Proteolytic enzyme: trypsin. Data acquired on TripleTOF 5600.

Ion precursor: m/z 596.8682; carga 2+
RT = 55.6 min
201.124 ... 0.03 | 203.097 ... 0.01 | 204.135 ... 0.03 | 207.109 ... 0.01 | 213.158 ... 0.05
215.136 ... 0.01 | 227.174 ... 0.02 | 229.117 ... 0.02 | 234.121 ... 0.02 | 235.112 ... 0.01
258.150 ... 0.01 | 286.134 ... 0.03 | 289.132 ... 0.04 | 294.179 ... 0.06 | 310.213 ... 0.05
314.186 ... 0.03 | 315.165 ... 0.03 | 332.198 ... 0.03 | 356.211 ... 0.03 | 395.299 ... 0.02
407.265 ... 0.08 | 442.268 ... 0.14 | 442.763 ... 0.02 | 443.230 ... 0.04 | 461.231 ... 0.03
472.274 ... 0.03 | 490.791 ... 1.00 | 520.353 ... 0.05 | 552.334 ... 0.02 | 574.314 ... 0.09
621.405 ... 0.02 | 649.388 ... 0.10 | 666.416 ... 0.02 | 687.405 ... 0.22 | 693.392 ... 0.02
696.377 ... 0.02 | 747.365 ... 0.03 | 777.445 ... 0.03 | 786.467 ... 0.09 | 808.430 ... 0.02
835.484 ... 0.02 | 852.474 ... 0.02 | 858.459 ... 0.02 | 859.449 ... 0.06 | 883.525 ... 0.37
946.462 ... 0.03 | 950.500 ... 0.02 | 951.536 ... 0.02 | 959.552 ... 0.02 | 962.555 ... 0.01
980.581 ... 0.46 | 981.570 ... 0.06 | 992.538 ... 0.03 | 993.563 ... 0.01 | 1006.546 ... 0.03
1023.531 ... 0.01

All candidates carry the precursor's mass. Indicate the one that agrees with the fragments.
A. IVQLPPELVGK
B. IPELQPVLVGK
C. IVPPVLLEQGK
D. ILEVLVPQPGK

Answer: C (IVPPVLLEQGK).

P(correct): 0.99
Peak labels: 490.791 is y9²⁺, 980.581 is y9, 883.525 is y8, 687.405 is y6, 442.268 is y8²⁺, 649.388 is PPVLLE internal, 786.467 is y7, 574.314 is y5, 407.265 is b4, 294.179 is VPP internal, 213.158 is b2, 310.213 is b3, 520.353 is PPVLL internal, 443.230 is y4-H2O, 461.231 is y4, 204.135 is y2, 332.198 is y3, 315.165 is y3-NH3, 227.174 is LL internal, 962.555 is y9-H2O